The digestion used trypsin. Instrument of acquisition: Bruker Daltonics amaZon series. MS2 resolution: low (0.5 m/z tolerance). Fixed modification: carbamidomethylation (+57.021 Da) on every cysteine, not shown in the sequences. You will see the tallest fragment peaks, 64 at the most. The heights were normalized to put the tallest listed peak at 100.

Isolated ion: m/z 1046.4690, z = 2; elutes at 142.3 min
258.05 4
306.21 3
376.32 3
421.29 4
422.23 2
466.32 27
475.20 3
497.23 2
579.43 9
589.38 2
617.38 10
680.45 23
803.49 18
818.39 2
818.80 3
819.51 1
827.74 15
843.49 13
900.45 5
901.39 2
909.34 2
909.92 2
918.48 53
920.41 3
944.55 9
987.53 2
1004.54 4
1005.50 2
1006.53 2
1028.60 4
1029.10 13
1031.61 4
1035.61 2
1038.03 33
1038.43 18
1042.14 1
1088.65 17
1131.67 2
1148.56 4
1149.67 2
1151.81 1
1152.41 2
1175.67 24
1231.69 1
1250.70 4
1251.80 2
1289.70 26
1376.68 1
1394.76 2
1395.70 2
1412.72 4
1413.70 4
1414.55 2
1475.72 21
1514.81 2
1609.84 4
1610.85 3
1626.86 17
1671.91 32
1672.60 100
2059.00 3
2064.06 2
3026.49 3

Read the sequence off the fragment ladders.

Precursor m/z = 1046.4690, charge = 2+, neutral mass = 2090.923 Da.

Reading from the C-terminal end, the y series starts at water plus a proton (19.018):
y2 306.21: +287.19 = a gap that may be M + R, or T + W (this step gives no order)
y3 466.32: +160.11 = C(+57.02)
y4 579.43: +113.11 = L/I
y5 680.45: +101.02 = T
y6 843.49: +163.04 = Y
y7 944.55: +101.06 = T
y8 1031.61: +87.06 = S
y9 1088.65: +57.04 = G
y10 1175.67: +87.02 = S
y11 1289.70: +114.03 = N
y12 1475.72: +186.02 = W
y14 1671.91: +196.19 = a gap that may be P + V (this step gives no order)
Gap between the last y ion and the whole peptide (MH+): 420.02 = an unread stretch

Here is the b series, read from the N-terminus and starting from a proton (1.007):
b2 258.05: +257.04 = a gap that may be A + W, or C(+57.02) + P, or E + K/Q, or R + T (this step gives no order)
b3 421.29: +163.24 = Y
b5 617.38: +196.09 = a gap that may be P + V (this step gives no order)
b6 803.49: +186.11 = W
b8 1004.54: +201.05 = a gap that may be N + S (this step gives no order)
b10 1148.56: +144.02 = a gap that may be G + S (this step gives no order)
b12 1412.72: +264.16 = a gap that may be T + Y (this step gives no order)
b14 1626.86: +214.14 = a gap that may be D + V, or L/I + T (this step gives no order)
MH+ less water exceeds the last b ion by 447.06, corresponding to an unread stretch

That gives <gap 257.04>Y<gap 196.09>WNSGSTYTLC<gap 287.19>; these steps do not settle the rest. L stands for leucine or isoleucine, which have the same mass.

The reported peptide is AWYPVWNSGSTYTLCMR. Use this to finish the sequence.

AW weighs 257.116, for the gap of 257.04.
PV weighs 196.121, for the gap of 196.09.
MR weighs 287.142, for the gap of 287.19.
Whole peptide: calculated 2090.934 Da, measured 2090.923.

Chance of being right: 99%
Interpreted peaks: y2 306.21, y3 466.32, y4 579.43, y5 680.45, y6 843.49, y7 944.55, y8 1031.61, y9 1088.65, y10 1175.67, y11 1289.70, y12 1475.72, y14 1671.91, b2 258.05, b3 421.29, b5 617.38, b6 803.49, b8 1004.54, b10 1148.56, b12 1412.72, b14 1626.86, y14-H2O^2+ 827.74, b7-NH3 900.45, b8-NH3 987.53, b10-NH3 1131.67, b11-H2O 1231.69, b12-H2O 1394.76, b14-NH3 1609.84, a5 589.38, p-NH3^2+ 1038.43, b3 isotope 422.23, b7-NH3 isotope 901.39, b8 isotope 1005.50, b10 isotope 1149.67, b12 isotope 1413.70, b14-NH3 isotope 1610.85